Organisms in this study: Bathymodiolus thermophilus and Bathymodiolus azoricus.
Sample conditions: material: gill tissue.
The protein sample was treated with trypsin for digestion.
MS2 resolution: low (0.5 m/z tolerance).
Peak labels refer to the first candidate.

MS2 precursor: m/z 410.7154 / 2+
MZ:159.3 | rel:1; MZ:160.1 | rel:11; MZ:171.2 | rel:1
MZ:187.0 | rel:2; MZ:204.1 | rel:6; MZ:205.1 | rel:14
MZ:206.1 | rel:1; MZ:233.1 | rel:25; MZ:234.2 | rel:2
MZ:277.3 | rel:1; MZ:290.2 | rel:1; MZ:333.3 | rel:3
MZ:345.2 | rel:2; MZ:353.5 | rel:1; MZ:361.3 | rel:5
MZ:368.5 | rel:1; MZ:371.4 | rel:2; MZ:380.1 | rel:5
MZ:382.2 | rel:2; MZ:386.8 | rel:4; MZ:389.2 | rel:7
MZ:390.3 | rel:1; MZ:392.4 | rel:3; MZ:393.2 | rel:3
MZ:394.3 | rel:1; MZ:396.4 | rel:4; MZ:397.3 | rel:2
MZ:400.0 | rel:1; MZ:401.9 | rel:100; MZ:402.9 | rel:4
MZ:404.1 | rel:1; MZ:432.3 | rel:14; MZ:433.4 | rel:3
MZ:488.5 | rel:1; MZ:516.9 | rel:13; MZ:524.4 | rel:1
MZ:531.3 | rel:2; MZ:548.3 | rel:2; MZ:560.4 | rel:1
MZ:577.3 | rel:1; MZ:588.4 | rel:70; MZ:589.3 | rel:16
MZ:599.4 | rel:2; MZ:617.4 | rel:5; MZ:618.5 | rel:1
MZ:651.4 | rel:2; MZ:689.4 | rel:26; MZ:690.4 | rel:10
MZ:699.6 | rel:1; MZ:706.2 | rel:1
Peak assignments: y_2 = 204.1 | y_3 = 333.3 | y_4 = 432.3 | y_6 = 588.4 | y_7 = 689.4 | b_2 = 233.1 | b_4 = 389.2 | b_6 = 617.4 | b_6-H2O = 599.4 | a_2 = 205.1 | a_4 = 361.3 | precursor-H2O²⁺ = 401.9 | b_4 iso1 = 390.3 | y_4 iso1 = 433.4 | y_6 iso1 = 589.3 | b_6 iso1 = 618.5 | y_7 iso1 = 690.4
Proposed sequence: MTGVVEGK (very strong)
Modifications: none
Elemental formula: C34H61N9O12S
Theoretical neutral mass: 819.4160 Da
Precursor error: +0.3 ppm
Bond coverage: 5 of 7
Measured neutral mass: 819.416 Da